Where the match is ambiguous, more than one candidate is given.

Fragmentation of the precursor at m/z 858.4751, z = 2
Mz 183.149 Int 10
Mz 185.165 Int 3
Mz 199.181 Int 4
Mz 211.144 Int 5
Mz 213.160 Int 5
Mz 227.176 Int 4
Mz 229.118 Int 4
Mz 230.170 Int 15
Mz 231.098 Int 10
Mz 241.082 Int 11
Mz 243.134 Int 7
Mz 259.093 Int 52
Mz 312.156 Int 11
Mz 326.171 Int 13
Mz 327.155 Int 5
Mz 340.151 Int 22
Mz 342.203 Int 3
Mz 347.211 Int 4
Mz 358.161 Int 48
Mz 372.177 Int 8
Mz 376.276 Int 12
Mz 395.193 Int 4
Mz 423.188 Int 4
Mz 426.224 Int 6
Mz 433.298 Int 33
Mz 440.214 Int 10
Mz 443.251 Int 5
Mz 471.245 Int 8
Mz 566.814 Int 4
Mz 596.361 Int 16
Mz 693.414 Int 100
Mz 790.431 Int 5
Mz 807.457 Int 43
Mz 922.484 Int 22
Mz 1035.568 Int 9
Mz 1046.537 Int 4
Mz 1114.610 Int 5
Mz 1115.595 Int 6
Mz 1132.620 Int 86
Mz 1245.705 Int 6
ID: EEVLLPLDNPYGK(+229.16)
How sure: very strong
Modified residues: a TMT 6/10/11-plex tag on K13; Elemental formula: C76[13C]4H127N16[15N]O24; Calculated mass: 1714.9344 Da; Share of listed intensity explained: 92%; Bonds covered: 11 of 12; Protein: Uricase (Uox, P25688); Protein positions: 278-290; Precursor neutral mass: 1714.936 Da
Annotation:
| m/z | ion |
|---|---|
| 376.276 | y1 +K(+229.16) |
| 433.298 | y2 +G |
| 596.361 | y3 +Y |
| 693.414 | y4 +P |
| 807.457 | y5 +N |
| 922.484 | y6 +D |
| 1035.568 | y7 +L |
| 1132.620 | y8 +P |
| 566.814 | y8++ |
| 1245.705 | y9 +L |
| 259.093 | b2 +EE |
| 358.161 | b3 +V |
| 471.245 | b4 +L |
| 790.431 | y5-NH3 |
| 1114.610 | y8-H2O |
| 1115.595 | y8-NH3 |
| 241.082 | b2-H2O |
| 340.151 | b3-H2O |
| 231.098 | a2 |
| 443.251 | a4 |
| 183.149 | int(LP-CO) |
| 185.165 | int(VL-CO) |
| 199.181 | int(LL-CO) |
| 211.144 | int(LP) |
| 213.160 | int(VL) |
| 227.176 | int(LL) |
| 229.118 | int(EV) |
| 326.171 | int(PLD) |
| 342.203 | int(EVL) |
| 440.214 | int(PLDN) |
| 230.170 | cleaved tag |

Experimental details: Species sampled: Mus musculus. Conditions of this sample: run type: fraction series; material: liver; genotype: Hlcs floxed; time: 24 h fasted; tmt mix: eGFP-injected control and iCre-injected Hlcs liver knockout; fraction: 18. Protein cleavage by trypsin. Instrument and fragmentation method: Orbitrap Fusion Lumos, HCD.